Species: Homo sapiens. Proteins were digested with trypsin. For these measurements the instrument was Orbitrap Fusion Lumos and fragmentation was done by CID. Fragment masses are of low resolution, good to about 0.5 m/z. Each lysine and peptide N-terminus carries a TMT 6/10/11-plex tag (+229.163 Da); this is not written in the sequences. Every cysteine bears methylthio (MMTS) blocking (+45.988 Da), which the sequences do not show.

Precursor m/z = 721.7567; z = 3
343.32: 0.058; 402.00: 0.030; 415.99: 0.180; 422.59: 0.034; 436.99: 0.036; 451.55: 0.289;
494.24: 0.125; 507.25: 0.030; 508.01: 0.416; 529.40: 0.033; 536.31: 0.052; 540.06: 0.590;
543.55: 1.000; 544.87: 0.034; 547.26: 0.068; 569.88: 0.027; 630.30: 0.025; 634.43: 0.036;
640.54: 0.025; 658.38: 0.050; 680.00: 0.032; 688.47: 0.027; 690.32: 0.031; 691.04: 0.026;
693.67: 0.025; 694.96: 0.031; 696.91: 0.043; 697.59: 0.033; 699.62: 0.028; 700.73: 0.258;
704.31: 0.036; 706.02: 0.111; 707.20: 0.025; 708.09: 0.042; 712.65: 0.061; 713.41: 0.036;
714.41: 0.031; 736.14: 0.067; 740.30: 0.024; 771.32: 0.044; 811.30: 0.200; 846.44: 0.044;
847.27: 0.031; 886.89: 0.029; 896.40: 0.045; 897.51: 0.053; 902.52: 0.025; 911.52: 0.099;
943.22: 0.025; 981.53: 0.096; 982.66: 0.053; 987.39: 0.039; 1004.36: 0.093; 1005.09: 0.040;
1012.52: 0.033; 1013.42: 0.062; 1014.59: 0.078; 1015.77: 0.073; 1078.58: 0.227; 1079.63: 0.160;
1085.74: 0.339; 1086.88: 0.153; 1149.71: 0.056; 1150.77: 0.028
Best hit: KNEALAPPLLDAEPAR
Posterior probability: 99%
Elemental formula: C91[13C]8H165N23[15N]2O28
Monoisotopic mass: 2162.2465 Da
Share of listed intensity explained: 66%
Bonds covered: 9 of 15
From protein: Alpha-1,6-mannosyl-glycoprotein 2-beta-N-acetylglucosaminyltransferase (MGAT2, Q10469)
Observed mass: 2162.248 Da
Order not shown by the fragments: K1-E3, P8-L9, A12-E13, P14-R16
Assigned peaks:
- y3, 343.32
- b3(2+), 415.99
- b4(2+), 451.55
- b5(2+), 508.01
- y10(2+), 540.06
- b6(2+) or y5, 543.55
- y6, 658.38
- y7, 771.32
- b11(2+), 811.30
- b13(2+), 911.52
- y9, 981.53
- y9 M+1, 982.66
- b5, 1014.59
- y10, 1078.58
- y10 M+1, 1079.63
- b6, 1085.74
- b6 M+1, 1086.88
- y11, 1149.71
- y11 M+1, 1150.77